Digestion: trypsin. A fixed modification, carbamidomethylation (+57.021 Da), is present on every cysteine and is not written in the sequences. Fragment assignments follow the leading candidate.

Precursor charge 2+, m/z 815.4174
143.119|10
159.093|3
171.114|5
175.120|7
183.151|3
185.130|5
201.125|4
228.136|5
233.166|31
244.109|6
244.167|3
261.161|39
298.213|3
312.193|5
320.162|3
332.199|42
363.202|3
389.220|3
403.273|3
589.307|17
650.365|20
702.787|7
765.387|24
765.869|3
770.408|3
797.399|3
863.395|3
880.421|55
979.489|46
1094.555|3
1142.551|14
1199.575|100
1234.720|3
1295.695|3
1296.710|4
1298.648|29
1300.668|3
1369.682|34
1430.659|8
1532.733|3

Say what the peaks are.
143.12: AV-CO internal
171.11: AV internal
175.12: y1
185.13: IA internal
228.14: AVG internal
233.17: a2
261.16: b2
320.16: VGY internal
332.20: b3
650.37: y5
765.39: y6
863.40: y7-NH3
880.42: y7
979.49: y8
1142.55: y9
1199.58: y10
1298.65: y11
1369.68: y12

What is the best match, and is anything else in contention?
FIAVGYVDDTQFVR
Assignment confidence: secure, 99%
Competing matches: none found

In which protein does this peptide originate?
HLA class I histocompatibility antigen, A alpha chain (HLA-A, P04439), residues 46 to 59.